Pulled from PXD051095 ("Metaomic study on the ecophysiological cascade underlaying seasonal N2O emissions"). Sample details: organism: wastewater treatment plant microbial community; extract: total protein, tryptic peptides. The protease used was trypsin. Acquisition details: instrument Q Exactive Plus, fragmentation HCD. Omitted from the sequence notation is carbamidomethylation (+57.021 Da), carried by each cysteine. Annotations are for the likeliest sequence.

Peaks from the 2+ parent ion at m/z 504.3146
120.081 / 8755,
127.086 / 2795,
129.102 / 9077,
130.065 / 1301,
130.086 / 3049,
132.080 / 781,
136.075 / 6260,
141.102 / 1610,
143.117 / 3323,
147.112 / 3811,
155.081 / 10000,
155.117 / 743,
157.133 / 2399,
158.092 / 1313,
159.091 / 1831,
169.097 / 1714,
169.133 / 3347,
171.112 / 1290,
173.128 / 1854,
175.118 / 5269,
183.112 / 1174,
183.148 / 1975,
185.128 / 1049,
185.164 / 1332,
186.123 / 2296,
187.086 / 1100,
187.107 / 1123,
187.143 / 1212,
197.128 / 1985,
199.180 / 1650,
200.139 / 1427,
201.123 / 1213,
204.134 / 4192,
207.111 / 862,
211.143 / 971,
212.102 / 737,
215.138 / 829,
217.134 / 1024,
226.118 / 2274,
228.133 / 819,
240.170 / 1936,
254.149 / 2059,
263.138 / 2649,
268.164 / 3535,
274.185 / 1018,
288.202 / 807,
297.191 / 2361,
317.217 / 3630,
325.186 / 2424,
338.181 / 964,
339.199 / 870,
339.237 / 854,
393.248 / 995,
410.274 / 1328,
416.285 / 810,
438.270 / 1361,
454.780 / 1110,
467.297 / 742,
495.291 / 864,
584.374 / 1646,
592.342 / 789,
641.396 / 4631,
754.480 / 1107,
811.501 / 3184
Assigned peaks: [(147.112, "y1 +K"), (204.134, "y2 +G"), (317.217, "y3 +L"), (416.285, "y4 +V"), (584.374, "y6 +PA"), (641.396, "y7 +G"), (754.480, "y8 +I"), (811.501, "y9 +G"), (454.780, "y10++ +P"), (197.128, "b2 +VP"), (254.149, "b3 +G"), (592.342, "b7"), (129.102, "y1-H2O"), (130.086, "y1-NH3"), (186.123, "y2-H2O"), (187.107, "y2-NH3"), (169.133, "a2"), (226.118, "internal GPA"), (228.133, "internal GIG"), (268.164, "internal PGI"), (325.186, "internal PGIG"), (339.199, "internal IGPA"), (438.270, "internal PAVLG")]
Proposed sequence: VPGIGPAVLGK
Match confidence: very strong
Modifications: none
Theoretical neutral mass: 1006.6175 Da
Precursor mass error: -2.8 ppm
Share of listed intensity explained: 42%
Bond coverage: 9 of 10
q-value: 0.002